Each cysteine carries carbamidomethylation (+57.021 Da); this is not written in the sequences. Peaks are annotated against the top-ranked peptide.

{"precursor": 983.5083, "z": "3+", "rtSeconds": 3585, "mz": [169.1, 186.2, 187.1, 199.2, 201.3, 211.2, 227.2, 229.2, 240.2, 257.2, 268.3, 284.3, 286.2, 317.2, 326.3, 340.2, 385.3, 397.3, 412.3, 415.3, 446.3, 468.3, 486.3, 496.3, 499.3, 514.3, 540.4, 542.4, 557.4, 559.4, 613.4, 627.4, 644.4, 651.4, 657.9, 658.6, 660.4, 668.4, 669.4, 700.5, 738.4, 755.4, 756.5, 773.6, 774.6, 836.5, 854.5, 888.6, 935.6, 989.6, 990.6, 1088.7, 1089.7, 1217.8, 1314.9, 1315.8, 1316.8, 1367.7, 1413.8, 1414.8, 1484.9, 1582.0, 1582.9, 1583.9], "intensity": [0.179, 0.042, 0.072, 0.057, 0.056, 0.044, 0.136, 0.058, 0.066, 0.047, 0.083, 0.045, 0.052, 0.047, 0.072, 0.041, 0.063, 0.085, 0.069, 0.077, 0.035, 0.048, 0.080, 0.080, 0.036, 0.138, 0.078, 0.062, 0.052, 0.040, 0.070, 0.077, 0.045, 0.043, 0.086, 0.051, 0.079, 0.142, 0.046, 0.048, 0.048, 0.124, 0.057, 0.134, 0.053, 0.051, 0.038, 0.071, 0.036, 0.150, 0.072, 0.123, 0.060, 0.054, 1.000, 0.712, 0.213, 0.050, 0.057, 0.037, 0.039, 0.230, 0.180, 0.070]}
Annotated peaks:
- 317.2: y(3)
- 446.3: y(4)
- 559.4: y(5)
- 660.4: y(6)
- 773.6: y(7)
- 888.6: y(8)
- 989.6: y(9)
- 1088.7: y(10)
- 1217.8: y(11)
- 1314.9: y(12)
- 657.9: y(12)++
- 1413.8: y(13)
- 1484.9: y(14)
- 1582.0: y(15)
- 415.3: b(4)
- 514.3: b(5)
- 613.4: b(6)
- 700.5: b(7)
- 1367.7: b(13)
- 542.4: y(5)-NH3
- 755.4: y(7)-H2O
- 211.2: b(2)-H2O
- 340.2: b(3)-H2O
- 397.3: b(4)-H2O
- 496.3: b(5)-H2O
- 201.3: a(2)
- 774.6: y(7) 13C
- 990.6: y(9) 13C
- 1089.7: y(10) 13C
- 1315.8: y(12) 13C
- 1414.8: y(13) 13C
- 1582.9: y(15) 13C
Top hit: EVEGVVSPADQQQPAVPEVTDITLEAAR
Chance of being right: 0.99
Other contenders: n/a
Monoisotopic mass: 2947.4775 Da
Explained intensity: 65%
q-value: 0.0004
Protein match: 69 kDa paraflagellar rod protein (PFRA, P22225)
Residues the ladder does not order: E1-G4, P8-Q13, A26-R28

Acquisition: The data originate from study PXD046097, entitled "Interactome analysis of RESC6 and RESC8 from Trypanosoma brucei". The origin of the sample is Trypanosoma brucei. Biotin labelling (100 µM, 20 min), mitochondrial isolation, streptavidin bead pulldown, SDS-aided on-bead precipitation and trypsin digestion; nano-LC on a 65 cm CSH C18 column, Orbitrap Fusion Lumos, DDA with HCD and ion trap MS2. Sample conditions: strain: procyclic form 29-13; material: mitochondrial extract; extract: streptavidin pulldown of biotinylated proteins; genotype: parental (no TurboID). Enzymatic digestion was performed using trypsin. The spectra come from Orbitrap Fusion Lumos, and fragmentation was by HCD. Fragment m/z values are accurate only to about 0.5.